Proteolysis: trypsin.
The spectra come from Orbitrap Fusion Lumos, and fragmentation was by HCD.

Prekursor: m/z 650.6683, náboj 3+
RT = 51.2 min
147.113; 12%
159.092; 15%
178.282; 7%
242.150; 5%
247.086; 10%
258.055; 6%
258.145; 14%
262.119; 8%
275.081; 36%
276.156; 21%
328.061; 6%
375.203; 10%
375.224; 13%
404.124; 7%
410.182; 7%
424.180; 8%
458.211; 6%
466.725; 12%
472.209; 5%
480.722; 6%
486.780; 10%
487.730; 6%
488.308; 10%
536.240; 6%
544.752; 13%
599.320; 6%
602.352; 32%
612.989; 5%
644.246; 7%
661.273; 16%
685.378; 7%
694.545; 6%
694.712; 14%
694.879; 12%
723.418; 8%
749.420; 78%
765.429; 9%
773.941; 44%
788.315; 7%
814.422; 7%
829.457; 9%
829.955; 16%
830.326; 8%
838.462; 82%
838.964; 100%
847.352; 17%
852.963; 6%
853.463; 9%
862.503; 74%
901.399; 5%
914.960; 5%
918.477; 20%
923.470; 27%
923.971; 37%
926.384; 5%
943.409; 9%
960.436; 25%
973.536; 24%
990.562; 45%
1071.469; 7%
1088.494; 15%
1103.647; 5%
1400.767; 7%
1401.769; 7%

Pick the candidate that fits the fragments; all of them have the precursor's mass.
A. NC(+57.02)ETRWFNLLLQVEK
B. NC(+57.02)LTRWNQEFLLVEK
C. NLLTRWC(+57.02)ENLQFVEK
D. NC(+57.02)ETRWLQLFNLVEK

D fits best. Matched b and y ions: 13 for A, 7 for B, 4 for C and 22 for D.

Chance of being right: 0.99
Peak identities: y13(2+) 13C (838.964), y13(2+) (838.462), y6 (749.420), y7 (862.503), y8 (990.562), y12(2+) (773.941), b2 (275.081), y5 (602.352), b7 (960.436), y8-17 (973.536), y2 (276.156), y14(2+) (918.477), b6 (847.352), b5 (661.273), y13-17(2+) (829.955), b8 (1088.494), imm W (159.092), y2-18 (258.145), b8(2+) (544.752), y3 (375.224), y1 (147.113), y8-18(2+) (486.780), LFN internal (375.203), y4 (488.308), a2 (247.086), y12-17(2+) (765.429), y13-18(2+) (829.457), b7-17 (943.409), b6-17 (830.326), FN internal (262.119), b6(2+) (424.180), y11(2+) (723.418), b3 (404.124), b8-17 (1071.469), b5-17 (644.246), b2-17 (258.055), b8-17(2+) (536.240), b7(2+) (480.722), y9 (1103.647), LQ internal (242.150), b7-17(2+) (472.209)